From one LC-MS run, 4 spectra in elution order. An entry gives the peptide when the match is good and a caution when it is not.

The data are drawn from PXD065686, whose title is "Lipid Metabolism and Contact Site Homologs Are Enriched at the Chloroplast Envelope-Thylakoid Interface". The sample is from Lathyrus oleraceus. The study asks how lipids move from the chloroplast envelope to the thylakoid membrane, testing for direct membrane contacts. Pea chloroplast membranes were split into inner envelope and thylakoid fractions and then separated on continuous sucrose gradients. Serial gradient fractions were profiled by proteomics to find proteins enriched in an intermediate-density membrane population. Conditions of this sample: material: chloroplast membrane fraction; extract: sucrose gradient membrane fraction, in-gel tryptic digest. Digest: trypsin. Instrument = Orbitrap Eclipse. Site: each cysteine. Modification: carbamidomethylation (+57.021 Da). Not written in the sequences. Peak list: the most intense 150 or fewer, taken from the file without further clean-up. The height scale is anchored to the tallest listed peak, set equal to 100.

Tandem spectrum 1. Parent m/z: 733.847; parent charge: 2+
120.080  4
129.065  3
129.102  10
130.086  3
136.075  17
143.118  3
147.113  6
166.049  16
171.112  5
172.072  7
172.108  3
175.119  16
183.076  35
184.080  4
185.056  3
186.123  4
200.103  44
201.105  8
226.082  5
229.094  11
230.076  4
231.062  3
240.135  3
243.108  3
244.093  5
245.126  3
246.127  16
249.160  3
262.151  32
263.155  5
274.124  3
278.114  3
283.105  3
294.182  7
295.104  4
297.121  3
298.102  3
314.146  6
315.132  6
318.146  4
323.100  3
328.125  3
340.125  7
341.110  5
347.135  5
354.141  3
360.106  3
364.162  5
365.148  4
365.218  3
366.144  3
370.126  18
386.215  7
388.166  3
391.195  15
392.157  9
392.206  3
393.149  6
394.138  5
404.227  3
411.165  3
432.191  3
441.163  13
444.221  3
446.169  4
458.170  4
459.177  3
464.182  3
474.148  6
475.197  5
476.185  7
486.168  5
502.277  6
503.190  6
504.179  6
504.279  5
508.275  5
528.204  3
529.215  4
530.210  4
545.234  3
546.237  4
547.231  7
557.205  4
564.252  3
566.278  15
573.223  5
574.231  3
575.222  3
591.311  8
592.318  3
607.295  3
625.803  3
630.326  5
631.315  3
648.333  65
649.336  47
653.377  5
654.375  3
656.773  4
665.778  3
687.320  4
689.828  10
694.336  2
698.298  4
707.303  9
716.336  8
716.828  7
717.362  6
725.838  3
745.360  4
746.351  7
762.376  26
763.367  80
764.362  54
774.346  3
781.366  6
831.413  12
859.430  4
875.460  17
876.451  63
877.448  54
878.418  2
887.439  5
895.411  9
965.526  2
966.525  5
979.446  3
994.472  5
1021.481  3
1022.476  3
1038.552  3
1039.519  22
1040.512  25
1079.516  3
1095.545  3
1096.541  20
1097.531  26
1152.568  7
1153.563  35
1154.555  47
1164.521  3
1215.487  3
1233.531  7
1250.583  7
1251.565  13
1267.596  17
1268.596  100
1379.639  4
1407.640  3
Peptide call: AQNGGYIN(+0.98)GSIESR
How sure: highly likely, 95%
Theoretical neutral mass: 1465.6797 Da
Matched intensity: 46%
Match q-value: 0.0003
From protein: Inactive ATP-dependent zinc metalloprotease FTSHI 5 (KIW84_063900, A0A9D4WB26)
Location: 1042-1055
Interpreted peaks:
m/z 136.075: Y immonium
m/z 172.072: int(NG)
m/z 172.108: a2
m/z 175.119: y1
m/z 183.076: b2-NH3
m/z 184.080: b2-NH3 13C
m/z 200.103: b2
m/z 201.105: b2 13C
m/z 229.094: int(NGG)
m/z 243.108: int(QN)
m/z 245.126: y2-NH3
m/z 262.151: y2
m/z 263.155: y2 13C
m/z 278.114: int(GGY)
m/z 297.121: b3-NH3
m/z 314.146: b3
m/z 354.141: b4-NH3
m/z 391.195: y3
m/z 392.157: int(NGGY)
m/z 411.165: b5-NH3
m/z 504.279: y4
m/z 591.311: y5
m/z 592.318: y5 13C
m/z 630.326: y6-H2O
m/z 631.315: y6-NH3
m/z 648.333: y6
m/z 649.336: y6 13C
m/z 687.320: b7-NH3
m/z 689.828: y13-NH3++
m/z 745.360: y7-H2O
m/z 763.367: y7
m/z 859.430: y8-NH3
m/z 876.451: y8
m/z 877.448: y8 13C
m/z 1021.481: y9-H2O
m/z 1022.476: y9-NH3
m/z 1039.519: y9
m/z 1079.516: y10-NH3
m/z 1096.541: y10
m/z 1153.563: y11
m/z 1250.583: y12-NH3
m/z 1267.596: y12

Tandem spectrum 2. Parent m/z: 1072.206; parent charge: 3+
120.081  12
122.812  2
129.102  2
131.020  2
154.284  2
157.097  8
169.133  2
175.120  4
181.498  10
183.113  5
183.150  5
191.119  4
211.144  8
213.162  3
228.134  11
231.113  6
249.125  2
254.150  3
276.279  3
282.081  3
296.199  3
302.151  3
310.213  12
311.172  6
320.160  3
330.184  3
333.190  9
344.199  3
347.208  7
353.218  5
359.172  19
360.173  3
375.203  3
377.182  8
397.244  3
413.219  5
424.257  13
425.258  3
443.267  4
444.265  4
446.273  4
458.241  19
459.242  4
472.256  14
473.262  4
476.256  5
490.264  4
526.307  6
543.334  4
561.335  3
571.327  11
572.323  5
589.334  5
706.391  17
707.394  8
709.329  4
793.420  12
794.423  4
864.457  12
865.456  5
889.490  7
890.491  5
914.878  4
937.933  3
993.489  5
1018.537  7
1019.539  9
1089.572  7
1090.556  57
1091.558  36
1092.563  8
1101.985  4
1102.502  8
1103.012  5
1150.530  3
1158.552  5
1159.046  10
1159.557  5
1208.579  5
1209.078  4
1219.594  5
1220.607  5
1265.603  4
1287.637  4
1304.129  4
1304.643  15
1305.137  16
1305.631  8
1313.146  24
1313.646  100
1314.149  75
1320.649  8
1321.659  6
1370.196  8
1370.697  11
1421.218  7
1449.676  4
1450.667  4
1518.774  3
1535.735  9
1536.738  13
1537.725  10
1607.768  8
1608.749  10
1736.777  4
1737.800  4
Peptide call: VGAFTIPLVLSN(+0.98)QHEASETEPEASPYIGTR
How sure: about even, 50%
Runners-up: VGAFTIPLVLSNQ(+0.98)HEASETEPEASPYIGTR, less likely, 25%; VGAFTIPLVLSNQHEASETEPEASPYIGTR at M+1, less likely, 5%
Interpreted peaks for the leading candidate:
m/z 120.081: F immonium
m/z 129.102: a2
m/z 157.097: b2
m/z 175.120: y1
m/z 183.150: int(IP-CO)
m/z 211.144: int(IP)
m/z 213.162: int(LV)
m/z 228.134: b3
m/z 231.113: int(FT-H2O)
m/z 249.125: int(FT)
m/z 302.151: int(AFT-H2O)
m/z 310.213: int(PLV)
m/z 320.160: int(AFT)
m/z 333.190: y3
m/z 347.208: a4
m/z 375.203: b4
m/z 377.182: int(GAFT)
m/z 446.273: y4
m/z 458.241: b5-H2O
m/z 459.242: b5-H2O 13C
m/z 476.256: b5
m/z 571.327: b6-H2O
m/z 589.334: b6
m/z 706.391: y6
m/z 707.394: y6 13C
m/z 793.420: y7
m/z 794.423: y7 13C
m/z 864.457: y8
m/z 865.456: y8 13C
m/z 993.489: y9
m/z 1090.556: y10
m/z 1091.558: y10 13C
m/z 1092.563: y10 13C2
m/z 1102.502: y20++
m/z 1103.012: y20++ 13C
m/z 1150.530: y21-NH3++
m/z 1159.046: y21++
m/z 1159.557: y21++ 13C
m/z 1208.579: y22++
m/z 1209.078: y22++ 13C
m/z 1219.594: y11
m/z 1220.607: y11 13C
m/z 1304.643: y24-H2O++
m/z 1305.137: y24-H2O++ 13C
m/z 1305.631: y24-H2O++ 13C2
m/z 1313.646: y24++
m/z 1314.149: y24++ 13C
m/z 1320.649: y12
m/z 1321.659: y12 13C
m/z 1370.196: y25++
m/z 1370.697: y25++ 13C
m/z 1449.676: y13
m/z 1536.738: y14
m/z 1607.768: y15
m/z 1736.777: y16

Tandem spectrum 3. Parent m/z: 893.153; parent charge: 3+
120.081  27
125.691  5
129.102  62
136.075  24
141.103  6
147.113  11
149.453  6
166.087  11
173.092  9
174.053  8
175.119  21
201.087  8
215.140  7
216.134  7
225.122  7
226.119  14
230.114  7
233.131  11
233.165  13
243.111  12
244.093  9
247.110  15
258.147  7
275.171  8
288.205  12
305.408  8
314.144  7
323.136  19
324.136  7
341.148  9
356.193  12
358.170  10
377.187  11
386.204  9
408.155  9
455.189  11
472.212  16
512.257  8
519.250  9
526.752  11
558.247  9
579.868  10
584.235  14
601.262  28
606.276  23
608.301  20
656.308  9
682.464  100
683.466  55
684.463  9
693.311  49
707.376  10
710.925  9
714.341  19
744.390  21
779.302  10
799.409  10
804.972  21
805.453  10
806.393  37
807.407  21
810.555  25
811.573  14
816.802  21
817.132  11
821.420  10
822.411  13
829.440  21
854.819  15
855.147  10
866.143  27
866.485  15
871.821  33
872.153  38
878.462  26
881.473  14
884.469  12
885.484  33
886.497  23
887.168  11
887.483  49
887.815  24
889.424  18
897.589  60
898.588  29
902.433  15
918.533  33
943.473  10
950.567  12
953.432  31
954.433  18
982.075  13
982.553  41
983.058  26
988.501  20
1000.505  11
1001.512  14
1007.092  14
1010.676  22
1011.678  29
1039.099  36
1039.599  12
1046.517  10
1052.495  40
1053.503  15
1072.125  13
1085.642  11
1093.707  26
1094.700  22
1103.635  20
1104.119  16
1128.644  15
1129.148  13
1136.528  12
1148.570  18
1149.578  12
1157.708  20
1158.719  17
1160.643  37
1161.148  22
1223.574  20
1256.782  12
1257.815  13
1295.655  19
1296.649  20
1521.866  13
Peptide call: DNKNEIQN(+0.98)LSTYVM(+15.99)LSKPILALR
How sure: about even, 50%
Runners-up: DNKNEIQNLSTYVM(+15.99)LSKPILALR at M+1, less likely, 35%
A deamidated peptide is hard to tell from a heavier isotope of the unmodified one.
From protein: Protein NEOXANTHIN-DEFICIENT 1 (KIW84_010045, A0A9D5BB09)
Location: 283-305
Interpreted peaks for the leading candidate:
m/z 136.075: Y immonium
m/z 175.119: y1
m/z 288.205: y2
m/z 341.148: b3-NH3
m/z 358.170: b3
m/z 455.189: b4-NH3
m/z 472.212: b4
m/z 526.752: b9-H2O++
m/z 584.235: b5-NH3
m/z 601.262: b5
m/z 682.464: y6
m/z 683.466: y6 13C
m/z 714.341: b6
m/z 810.555: y7
m/z 871.821: precursor-CH4SO+++
m/z 872.153: precursor-CH4SO+++ 13C
m/z 887.483: precursor-NH3+++
m/z 887.815: precursor-NH3+++ 13C
m/z 897.589: y8
m/z 898.588: y8 13C
m/z 918.533: y16++
m/z 982.553: y17++
m/z 983.058: y17++ 13C
m/z 1007.092: y18-CH4SO++
m/z 1010.676: y9
m/z 1039.099: y18++
m/z 1039.599: y18++ 13C
m/z 1052.495: b9-H2O
m/z 1053.503: b9-H2O 13C
m/z 1093.707: y10-CH4SO
m/z 1094.700: y10-CH4SO 13C
m/z 1103.635: y19++
m/z 1128.644: y20-CH4SO++
m/z 1129.148: y20-CH4SO++ 13C
m/z 1157.708: y10
m/z 1158.719: y10 13C
m/z 1160.643: y20++
m/z 1161.148: y20++ 13C
m/z 1256.782: y11

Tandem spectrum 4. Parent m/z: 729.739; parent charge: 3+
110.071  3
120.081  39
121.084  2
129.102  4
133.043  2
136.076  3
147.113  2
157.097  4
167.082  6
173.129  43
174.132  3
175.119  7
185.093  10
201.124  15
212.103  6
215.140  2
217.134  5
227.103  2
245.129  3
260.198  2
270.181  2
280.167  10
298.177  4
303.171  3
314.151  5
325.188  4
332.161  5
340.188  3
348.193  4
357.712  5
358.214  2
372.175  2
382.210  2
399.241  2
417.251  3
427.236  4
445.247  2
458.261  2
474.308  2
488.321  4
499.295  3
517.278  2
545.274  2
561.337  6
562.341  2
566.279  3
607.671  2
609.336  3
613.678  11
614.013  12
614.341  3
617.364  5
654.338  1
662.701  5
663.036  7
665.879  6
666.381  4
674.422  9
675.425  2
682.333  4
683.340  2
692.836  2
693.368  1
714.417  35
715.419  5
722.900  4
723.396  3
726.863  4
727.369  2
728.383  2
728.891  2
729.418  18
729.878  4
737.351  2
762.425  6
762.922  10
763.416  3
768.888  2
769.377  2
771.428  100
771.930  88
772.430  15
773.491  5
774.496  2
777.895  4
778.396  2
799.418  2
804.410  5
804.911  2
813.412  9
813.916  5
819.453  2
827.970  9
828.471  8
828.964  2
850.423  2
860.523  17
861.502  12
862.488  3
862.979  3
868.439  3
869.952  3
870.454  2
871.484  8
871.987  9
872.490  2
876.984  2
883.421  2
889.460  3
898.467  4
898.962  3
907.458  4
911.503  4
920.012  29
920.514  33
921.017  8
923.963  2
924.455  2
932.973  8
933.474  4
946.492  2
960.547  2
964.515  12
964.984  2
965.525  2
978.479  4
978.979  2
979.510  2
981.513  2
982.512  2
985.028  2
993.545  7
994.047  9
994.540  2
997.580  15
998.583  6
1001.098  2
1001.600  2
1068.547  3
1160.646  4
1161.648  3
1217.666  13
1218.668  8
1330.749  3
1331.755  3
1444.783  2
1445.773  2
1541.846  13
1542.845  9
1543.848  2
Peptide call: SIFPSIPNLGYHSVISSLVR at M+1
How sure: almost certain, 99%
Theoretical neutral mass: 2185.1895 Da
Matched intensity: 74%
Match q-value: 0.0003
From protein: Pentatricopeptide repeat-containing protein At1g02150 (KIW84_056884, A0A9D4X4F0)
Location: 339-358
Interpreted peaks:
m/z 110.071: H immonium
m/z 120.081: F immonium
m/z 121.084: F immonium 13C
m/z 136.076: Y immonium
m/z 157.097: int(PS-CO)
m/z 167.082: int(PS-H2O)
m/z 173.129: a2
m/z 174.132: a2 13C
m/z 175.119: y1
m/z 185.093: int(PS)
m/z 201.124: b2
m/z 212.103: int(PN)
m/z 217.134: int(FP-CO)
m/z 245.129: int(FP)
m/z 280.167: int(PSI-H2O)
m/z 298.177: int(PSI)
m/z 314.151: int(FPS-H2O)
m/z 325.188: int(IPN)
m/z 332.161: int(FPS)
m/z 348.193: b3
m/z 358.214: int(IFP)
m/z 382.210: int(PNLG)
m/z 417.251: a4
m/z 427.236: b4-H2O
m/z 445.247: b4
m/z 474.308: y4
m/z 499.295: y9++
m/z 545.274: int(PNLGY)
m/z 561.337: y5
m/z 562.341: y5 13C
m/z 609.336: y11++
m/z 613.678: y17+++
m/z 614.013: y17+++ 13C
m/z 662.701: y18+++
m/z 663.036: y18+++ 13C
m/z 665.879: y12++
m/z 666.381: y12++ 13C
m/z 674.422: y6
m/z 675.425: y6 13C
m/z 682.333: int(PNLGYH)
m/z 683.340: int(PNLGYH) 13C
m/z 722.900: y13++
m/z 723.396: y13++ 13C
m/z 762.425: y14-H2O++
m/z 762.922: y14-H2O++ 13C
m/z 771.428: y14++
m/z 771.930: y14++ 13C
m/z 772.430: y14++ 13C2
m/z 773.491: y7
m/z 774.496: y7 13C
m/z 819.453: y15-NH3++
m/z 827.970: y15++
m/z 828.471: y15++ 13C
m/z 860.523: y8
m/z 862.488: y16-H2O++
m/z 862.979: y16-NH3++
m/z 871.484: y16++
m/z 871.987: y16++ 13C
m/z 872.490: y16++ 13C2
m/z 911.503: y17-NH3++
m/z 920.012: y17++
m/z 920.514: y17++ 13C
m/z 921.017: y17++ 13C2
m/z 985.028: y18-NH3++
m/z 993.545: y18++
m/z 994.047: y18++ 13C
m/z 994.540: y18++ 13C2
m/z 997.580: y9
m/z 998.583: y9 13C
m/z 1160.646: y10
m/z 1161.648: y10 13C
m/z 1217.666: y11
m/z 1218.668: y11 13C
m/z 1330.749: y12
m/z 1331.755: y12 13C
m/z 1444.783: y13
m/z 1541.846: y14
m/z 1542.845: y14 13C
m/z 1543.848: y14 13C2